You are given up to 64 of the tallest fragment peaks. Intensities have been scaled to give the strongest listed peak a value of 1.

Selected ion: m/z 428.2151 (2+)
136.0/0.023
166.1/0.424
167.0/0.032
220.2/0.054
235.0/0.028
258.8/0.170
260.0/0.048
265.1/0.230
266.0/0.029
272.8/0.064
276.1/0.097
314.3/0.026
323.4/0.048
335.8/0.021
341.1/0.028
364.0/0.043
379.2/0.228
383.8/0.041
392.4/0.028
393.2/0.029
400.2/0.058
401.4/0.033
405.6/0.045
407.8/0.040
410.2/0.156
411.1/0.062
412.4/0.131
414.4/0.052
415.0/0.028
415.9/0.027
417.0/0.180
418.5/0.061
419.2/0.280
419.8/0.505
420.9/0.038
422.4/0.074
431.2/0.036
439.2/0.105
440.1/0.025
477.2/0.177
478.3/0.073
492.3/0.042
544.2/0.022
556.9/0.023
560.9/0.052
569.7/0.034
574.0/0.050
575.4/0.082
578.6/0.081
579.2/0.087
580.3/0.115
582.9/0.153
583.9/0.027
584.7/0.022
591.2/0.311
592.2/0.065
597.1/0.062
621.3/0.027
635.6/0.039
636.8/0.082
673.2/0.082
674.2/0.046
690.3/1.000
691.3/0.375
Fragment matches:
m/z 166.1: y1 +F
m/z 265.1: y2 +V
m/z 379.2: y3 +N
m/z 492.3: y4 +L
m/z 621.3: y5 +E
m/z 235.0: b2 +AY
m/z 477.2: b4 +EL
m/z 591.2: b5 +N
m/z 690.3: b6 +V
m/z 673.2: b6-NH3
m/z 419.2: prec-H2O^2
m/z 136.0: imm. Y
m/z 478.3: b4 iso1
m/z 592.2: b5 iso1
m/z 674.2: b6-NH3 iso1
m/z 691.3: b6 iso1
ID: AYELNVF - 98%
Modifications: none; Chemical formula: C41H58N8O12; Explained intensity: 50%; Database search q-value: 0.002; Measured neutral mass: 854.416 Da; Peptide ends: one end was not made by the enzyme

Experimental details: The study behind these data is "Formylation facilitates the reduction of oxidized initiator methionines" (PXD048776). This one is from Escherichia coli. Recorded for this sample: method: C18 nanoLC, Orbitrap Fusion Lumos, positive mode, DDA CID. Proteins were proteolysed with trypsin. Ions fragmented via CID. Fragment masses are of low resolution, good to about 0.5 m/z.